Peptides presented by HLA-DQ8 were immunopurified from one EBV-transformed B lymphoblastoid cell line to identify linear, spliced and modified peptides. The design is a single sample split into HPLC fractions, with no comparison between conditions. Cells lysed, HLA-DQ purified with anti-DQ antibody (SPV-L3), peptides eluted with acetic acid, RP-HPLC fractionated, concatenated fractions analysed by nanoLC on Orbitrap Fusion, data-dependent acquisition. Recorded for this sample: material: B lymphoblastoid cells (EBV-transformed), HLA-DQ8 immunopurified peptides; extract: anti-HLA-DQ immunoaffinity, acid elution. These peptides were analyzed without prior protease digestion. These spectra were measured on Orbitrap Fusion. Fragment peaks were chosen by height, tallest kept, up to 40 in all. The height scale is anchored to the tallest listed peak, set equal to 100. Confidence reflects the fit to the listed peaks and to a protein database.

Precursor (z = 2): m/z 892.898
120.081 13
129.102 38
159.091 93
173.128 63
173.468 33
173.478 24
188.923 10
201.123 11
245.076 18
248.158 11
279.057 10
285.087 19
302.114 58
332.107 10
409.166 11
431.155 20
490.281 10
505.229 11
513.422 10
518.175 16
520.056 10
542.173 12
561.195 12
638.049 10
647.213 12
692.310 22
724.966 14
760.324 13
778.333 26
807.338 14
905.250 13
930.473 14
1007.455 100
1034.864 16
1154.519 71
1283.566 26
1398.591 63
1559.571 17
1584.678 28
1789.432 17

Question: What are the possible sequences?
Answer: SIWDEFISDEADEKT
Probability correct: 0.99
Lower-ranked matches: none

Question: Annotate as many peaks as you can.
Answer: 120.081 -> F immonium; 159.091 -> W immonium; 173.128 -> a2; 201.123 -> b2; 245.076 -> DE internal; 248.158 -> y2; 302.114 -> WD internal; 332.107 -> SDE internal; 431.155 -> WDE internal; 505.229 -> DEFI internal; 692.310 -> y6; 760.324 -> b6-H2O; 778.333 -> b6; 807.338 -> y7; 1007.455 -> y9; 1154.519 -> y10; 1283.566 -> y11; 1398.591 -> y12; 1584.678 -> y13